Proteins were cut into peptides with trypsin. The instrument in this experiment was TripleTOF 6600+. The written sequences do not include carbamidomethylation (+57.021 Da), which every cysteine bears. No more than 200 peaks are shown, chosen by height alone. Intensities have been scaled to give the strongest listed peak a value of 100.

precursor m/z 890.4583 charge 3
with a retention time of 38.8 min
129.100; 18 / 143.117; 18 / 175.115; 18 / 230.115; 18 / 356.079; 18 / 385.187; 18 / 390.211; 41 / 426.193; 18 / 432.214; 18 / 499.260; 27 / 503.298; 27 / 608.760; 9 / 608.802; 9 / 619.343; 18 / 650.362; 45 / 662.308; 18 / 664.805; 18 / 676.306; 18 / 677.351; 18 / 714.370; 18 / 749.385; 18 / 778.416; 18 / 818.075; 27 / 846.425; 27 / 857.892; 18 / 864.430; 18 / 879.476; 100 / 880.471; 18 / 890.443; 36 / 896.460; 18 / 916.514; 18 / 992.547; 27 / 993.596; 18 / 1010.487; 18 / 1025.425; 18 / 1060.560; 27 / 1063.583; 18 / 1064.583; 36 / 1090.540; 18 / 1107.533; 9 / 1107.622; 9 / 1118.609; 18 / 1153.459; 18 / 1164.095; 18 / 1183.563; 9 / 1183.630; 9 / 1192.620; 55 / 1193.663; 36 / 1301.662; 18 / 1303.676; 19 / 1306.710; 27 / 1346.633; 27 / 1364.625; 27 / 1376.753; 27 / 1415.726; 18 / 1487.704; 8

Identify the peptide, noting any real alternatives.
ISKDFSGQGGTNTAIEAITQFLQSR
Conf.: 99%

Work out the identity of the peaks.
175.115 y1, 390.211 y3, 432.214 b8 2+, 503.298 y4, 650.362 y5, 778.416 y6, 879.476 y7, 880.471 y7 iso1, 992.547 y8, 1010.487 b20 2+, 1063.583 y9, 1192.620 y10, 1346.633 b14-H2O, 1364.625 b14, 1376.753 y12